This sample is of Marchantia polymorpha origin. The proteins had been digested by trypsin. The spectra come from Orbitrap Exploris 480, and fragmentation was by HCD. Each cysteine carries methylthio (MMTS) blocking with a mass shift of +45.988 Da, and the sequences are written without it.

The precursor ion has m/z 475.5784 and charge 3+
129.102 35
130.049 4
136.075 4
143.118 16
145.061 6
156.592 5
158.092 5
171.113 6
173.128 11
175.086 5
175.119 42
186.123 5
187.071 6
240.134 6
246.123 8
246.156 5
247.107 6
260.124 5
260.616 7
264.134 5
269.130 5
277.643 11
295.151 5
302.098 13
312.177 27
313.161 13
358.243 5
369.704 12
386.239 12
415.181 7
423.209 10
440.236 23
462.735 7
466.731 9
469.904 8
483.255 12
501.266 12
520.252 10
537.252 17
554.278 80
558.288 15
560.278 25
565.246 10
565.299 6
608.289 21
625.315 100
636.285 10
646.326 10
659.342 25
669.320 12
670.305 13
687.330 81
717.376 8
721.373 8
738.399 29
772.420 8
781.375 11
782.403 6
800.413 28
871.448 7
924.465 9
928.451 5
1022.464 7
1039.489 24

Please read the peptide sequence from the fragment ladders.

The precursor is at m/z 475.5784, its charge is 3+, and its neutral mass is 1423.713 Da.

The y ions, taken from the C-terminus, build up from water plus a proton (19.018):
y1 175.119: +156.101 = R
y2 312.177: +137.058 = H
y3 440.236: +128.059 = Q
y4 554.278: +114.042 = N
y5 625.315: +71.037 = A
y6 738.399: +113.084 = L/I
y ion 924.465: +186.066 = possibly W, or A + D, or E + G (order not shown)
y ion 1039.489: +115.024 = possibly D
From the final y ion to the whole peptide (MH+): 385.23 = an unread stretch

Stepping through the b ions from the N-terminus, beginning from a proton (1.007):
b2 186.123: +185.116 = possibly G + K (order not shown)
b4 386.239: +200.116 = possibly L/I + S, or T + V (order not shown)
b5 501.266: +115.027 = possibly D
b6 558.288: +57.022 = G
b7 687.330: +129.042 = E
b8 800.413: +113.083 = L/I
b9 871.448: +71.035 = A

The steps fix <185.116><200.116><115.027>GELANQHR, where a mass stands for residues that they leave open. L = Leu or Ile.

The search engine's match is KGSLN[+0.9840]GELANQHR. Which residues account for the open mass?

185.116 = KG (calculated 185.116)
200.116 = SL (calculated 200.116)
115.027 = N[+0.9840] (calculated 115.027)
The whole peptide comes to 1423.717 Da, against 1423.713 measured.

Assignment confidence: almost certain
Identified fragments: 175.119 is y1 | 312.177 is y2 | 156.592 is y2²⁺ | 440.236 is y3 | 554.278 is y4 | 277.643 is y4²⁺ | 625.315 is y5 | 313.161 is y5²⁺ | 738.399 is y6 | 369.704 is y6²⁺ | 924.465 is y8 | 462.735 is y8²⁺ | 1039.489 is y9 | 520.252 is y9²⁺ | 186.123 is b2 | 386.239 is b4 | 501.266 is b5 | 558.288 is b6 | 687.330 is b7 | 800.413 is b8 | 871.448 is b9 | 158.092 is y1-NH3 | 295.151 is y2-NH3 | 423.209 is y3-NH3 | 537.252 is y4-NH3 | 269.130 is y4-NH3²⁺ | 608.289 is y5-NH3 | 721.373 is y6-NH3 | 1022.464 is y9-NH3 | 483.255 is b5-H2O | 669.320 is b7-H2O | 670.305 is b7-NH3 | 782.403 is b8-H2O | 358.243 is a4 | 772.420 is a8 | 469.904 is p-NH3³⁺ | 145.061 is int GS | 187.071 is int GE | 302.098 is int N[+0.9840]GE | 415.181 is int LN[+0.9840]GE